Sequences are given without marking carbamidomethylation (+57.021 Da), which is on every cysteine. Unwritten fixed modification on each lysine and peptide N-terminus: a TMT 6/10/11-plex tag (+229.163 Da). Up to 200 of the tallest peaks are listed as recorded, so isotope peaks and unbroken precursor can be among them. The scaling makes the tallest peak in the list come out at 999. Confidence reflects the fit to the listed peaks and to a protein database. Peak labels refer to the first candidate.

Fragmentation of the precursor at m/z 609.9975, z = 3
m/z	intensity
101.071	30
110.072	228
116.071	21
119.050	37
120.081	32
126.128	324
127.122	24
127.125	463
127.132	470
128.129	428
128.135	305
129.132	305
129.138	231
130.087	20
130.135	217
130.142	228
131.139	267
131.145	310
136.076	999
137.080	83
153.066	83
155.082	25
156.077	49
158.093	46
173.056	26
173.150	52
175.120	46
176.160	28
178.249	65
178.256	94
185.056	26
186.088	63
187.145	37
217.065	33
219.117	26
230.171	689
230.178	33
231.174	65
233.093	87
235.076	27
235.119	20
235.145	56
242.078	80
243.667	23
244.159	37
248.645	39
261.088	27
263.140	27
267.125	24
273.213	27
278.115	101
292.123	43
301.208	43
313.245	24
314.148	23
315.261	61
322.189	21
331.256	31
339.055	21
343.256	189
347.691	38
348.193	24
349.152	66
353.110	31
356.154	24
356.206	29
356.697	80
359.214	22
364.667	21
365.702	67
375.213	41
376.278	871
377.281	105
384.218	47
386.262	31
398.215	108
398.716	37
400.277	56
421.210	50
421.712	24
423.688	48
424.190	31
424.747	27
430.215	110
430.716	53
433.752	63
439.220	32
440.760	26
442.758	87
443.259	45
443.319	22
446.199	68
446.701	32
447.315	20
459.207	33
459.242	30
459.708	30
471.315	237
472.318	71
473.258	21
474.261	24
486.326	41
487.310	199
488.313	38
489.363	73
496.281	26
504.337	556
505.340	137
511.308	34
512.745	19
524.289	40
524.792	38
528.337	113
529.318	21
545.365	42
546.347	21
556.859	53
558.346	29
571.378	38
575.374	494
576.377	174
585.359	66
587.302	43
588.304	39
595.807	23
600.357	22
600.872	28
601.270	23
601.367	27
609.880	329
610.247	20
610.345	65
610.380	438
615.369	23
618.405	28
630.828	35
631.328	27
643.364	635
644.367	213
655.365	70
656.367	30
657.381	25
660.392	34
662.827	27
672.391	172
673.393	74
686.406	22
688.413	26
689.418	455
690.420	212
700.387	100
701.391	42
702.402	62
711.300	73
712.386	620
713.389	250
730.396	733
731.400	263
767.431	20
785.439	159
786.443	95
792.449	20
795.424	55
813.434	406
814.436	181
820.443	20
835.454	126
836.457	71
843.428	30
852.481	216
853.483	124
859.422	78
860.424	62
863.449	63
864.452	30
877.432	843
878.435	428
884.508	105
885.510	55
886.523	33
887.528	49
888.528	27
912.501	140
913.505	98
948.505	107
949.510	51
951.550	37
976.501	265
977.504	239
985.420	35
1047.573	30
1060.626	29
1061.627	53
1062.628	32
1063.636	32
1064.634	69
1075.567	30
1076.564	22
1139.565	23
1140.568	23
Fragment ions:
- 376.278: y1
- 504.337: y2
- 575.374: y3
- 689.418: y4
- 852.481: y5
- 951.550: y6
- 343.256: b1
- 471.315: b2
- 528.337: b3
- 643.364: b4
- 730.396: b5
- 877.432: b6
- 976.501: b7
- 1139.565: b8
- 486.326: y2-H2O
- 487.310: y2-NH3
- 244.159: y2-NH3^2
- 558.346: y3-NH3
- 672.391: y4-NH3
- 835.454: y5-NH3
- 511.308: b3-NH3
- 712.386: b5-H2O
- 813.434: b6-CH4SO
- 859.422: b6-H2O
- 912.501: b7-CH4SO
- 1075.567: b8-CH4SO
- 315.261: a1
- 443.319: a2
- 615.369: a4
- 702.402: a5
- 948.505: a7
- 158.093: int QG-CO
- 173.056: int GD
- 186.088: int QG
- 217.065: int SM[Oxidation]-H2O
- 235.076: int SM[Oxidation]
- 235.145: int VY-CO
- 263.140: int VY
- 278.115: int YN
- 314.148: int NAQ
- 349.152: int YNA
- 101.071: Q immonium
- 136.076: Y immonium
- 230.171: cleaved tag
- 126.128: reporter ion
- 127.122: reporter ion
- 127.125: reporter ion
- 127.132: reporter ion
- 128.129: reporter ion
- 128.135: reporter ion
- 129.132: reporter ion
- 129.138: reporter ion
- 130.135: reporter ion
- 130.142: reporter ion
- 131.139: reporter ion
- 131.145: reporter ion
- 137.080: Y immonium 13C
- 231.174: cleaved tag 13C
- 377.281: y1 13C
- 472.318: b2 13C
- 488.313: y2-NH3 13C
- 505.340: y2 13C
- 576.377: y3 13C
- 644.367: b4 13C
- 673.393: y4-NH3 13C
- 690.420: y4 13C
- 713.389: b5-H2O 13C
- 731.400: b5 13C
- 814.436: b6-CH4SO 13C
- 836.457: y5-NH3 13C
- 853.483: y5 13C
- 860.424: b6-H2O 13C
- 878.435: b6 13C
- 913.505: b7-CH4SO 13C
- 949.510: a7 13C
- 977.504: b7 13C
- 1076.564: b8-CH4SO 13C
- 1140.568: b8 13C
Possible sequences:
  LQGDSM[Oxidation]VYNAQK, 99%
Mods: oxidation on M6; Formula: C73[13C]8H132N18[15N]2O25S; Intensity explained: 73%; From protein: Elongation factor G (Dhaf_2972, B8FYS2); Location: 313-324; Measured neutral mass: 1826.971 Da

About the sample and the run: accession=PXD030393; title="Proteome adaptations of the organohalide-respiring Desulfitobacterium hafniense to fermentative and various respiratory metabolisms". Sample species: Desulfitobacterium hafniense DCB-2. Sample details: strain: DCB-2; material: cells; extract: OFF-Gel peptide fraction; fraction: 05. Digestion protease: trypsin. Tandem mass spectra were obtained on Orbitrap Fusion Lumos by means of HCD fragmentation.